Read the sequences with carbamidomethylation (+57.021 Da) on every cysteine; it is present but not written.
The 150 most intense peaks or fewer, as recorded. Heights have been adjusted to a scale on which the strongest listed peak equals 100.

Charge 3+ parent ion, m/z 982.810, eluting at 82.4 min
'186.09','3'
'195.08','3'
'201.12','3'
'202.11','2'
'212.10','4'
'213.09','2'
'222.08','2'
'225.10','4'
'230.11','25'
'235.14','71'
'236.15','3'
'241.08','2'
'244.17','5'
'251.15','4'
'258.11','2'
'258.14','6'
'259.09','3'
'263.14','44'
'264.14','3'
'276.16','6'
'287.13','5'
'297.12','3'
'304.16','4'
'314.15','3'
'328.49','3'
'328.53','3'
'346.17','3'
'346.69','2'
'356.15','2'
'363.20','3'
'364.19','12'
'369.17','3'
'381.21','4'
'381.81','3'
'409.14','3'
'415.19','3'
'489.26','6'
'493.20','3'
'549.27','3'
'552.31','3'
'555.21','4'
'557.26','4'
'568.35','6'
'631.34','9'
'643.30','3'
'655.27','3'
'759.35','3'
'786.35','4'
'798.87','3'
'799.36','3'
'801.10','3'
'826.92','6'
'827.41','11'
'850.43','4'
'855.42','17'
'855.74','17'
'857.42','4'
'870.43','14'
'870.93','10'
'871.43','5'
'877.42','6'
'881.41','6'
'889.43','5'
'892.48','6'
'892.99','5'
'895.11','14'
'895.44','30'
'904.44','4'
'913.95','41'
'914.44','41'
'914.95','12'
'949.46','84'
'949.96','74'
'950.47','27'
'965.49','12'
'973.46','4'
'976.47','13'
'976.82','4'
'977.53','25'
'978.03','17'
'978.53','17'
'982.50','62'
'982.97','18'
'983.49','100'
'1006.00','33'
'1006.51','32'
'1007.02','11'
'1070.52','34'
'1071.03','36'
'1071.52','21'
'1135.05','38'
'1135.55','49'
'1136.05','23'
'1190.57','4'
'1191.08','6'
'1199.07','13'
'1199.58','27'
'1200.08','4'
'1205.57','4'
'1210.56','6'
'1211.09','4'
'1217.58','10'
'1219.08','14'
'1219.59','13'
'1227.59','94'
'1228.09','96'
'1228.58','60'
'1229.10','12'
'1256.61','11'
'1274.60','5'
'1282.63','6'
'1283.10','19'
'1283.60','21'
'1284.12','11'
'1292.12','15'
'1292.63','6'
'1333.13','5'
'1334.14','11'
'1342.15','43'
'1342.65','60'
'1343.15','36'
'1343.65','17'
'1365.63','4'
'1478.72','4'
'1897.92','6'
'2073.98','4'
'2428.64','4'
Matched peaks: 186.09 = internal QG | 201.12 = internal VT | 212.10 = internal TQ-H2O | 230.11 = internal TQ | 235.14 = a2 | 236.15 = a2+i | 241.08 = internal EE-H2O | 258.11 = internal QE | 258.14 = y2-H2O | 259.09 = internal EE | 263.14 = b2 | 264.14 = b2+i | 276.16 = y2 | 287.13 = internal TQG | 314.15 = internal QGQ | 346.17 = b3-H2O | 364.19 = b3 | 415.19 = internal TQGQ | 489.26 = y4 | 549.27 = b5 | 631.34 = y6 | 826.92 = y15(2+) | 870.43 = y16(2+) | 870.93 = y16(2+)+i | 871.43 = y16(2+)+2i | 913.95 = y17(2+) | 914.44 = y17(2+)+i | 914.95 = y17(2+)+2i | 949.46 = y18(2+) | 949.96 = y18(2+)+i | 950.47 = y18(2+)+2i | 976.47 = precursor-H2O(3+) | 976.82 = precursor-H2O(3+)+i | 1006.00 = y19(2+) | 1006.51 = y19(2+)+i | 1007.02 = y19(2+)+2i | 1070.52 = y20(2+) | 1071.03 = y20(2+)+i | 1135.05 = y21(2+) | 1135.55 = y21(2+)+i | 1136.05 = y21(2+)+2i | 1190.57 = y22-NH3(2+) | 1191.08 = y22-NH3(2+)+i | 1199.07 = y22(2+) | 1199.58 = y22(2+)+i | 1200.08 = y22(2+)+2i | 1219.08 = y23-NH3(2+) | 1219.59 = y23-NH3(2+)+i | 1227.59 = y23(2+) | 1228.09 = y23(2+)+i | 1228.58 = y23(2+)+2i | 1282.63 = y24-H2O(2+) | 1283.10 = y24-NH3(2+) | 1283.60 = y24-NH3(2+)+i | 1333.13 = y25-H2O(2+) | 1342.15 = y25(2+) | 1342.65 = y25(2+)+i | 1343.15 = y25(2+)+2i | 1343.65 = y25(2+)+3i | 1897.92 = y18
ID: YVTQGQEEIASSGTSYLNRTEAANVEK via the M+1 peak
Certainty: good, 90%
Mods: none | Theoretical neutral mass: 2944.4050 Da | Explained intensity: 69% | Protein's organism: Homo sapiens | Measured neutral mass: 2945.408 Da (M+1 peak)

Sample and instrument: This sample is of Homo sapiens origin. The sample: run type: fraction series; material: cell lysate tryptic digest; method: 2D SCX-RP UHPLC-MS/MS, long gradients; fraction: SCX 50 mM salt step. Method used for fragmentation: HCD.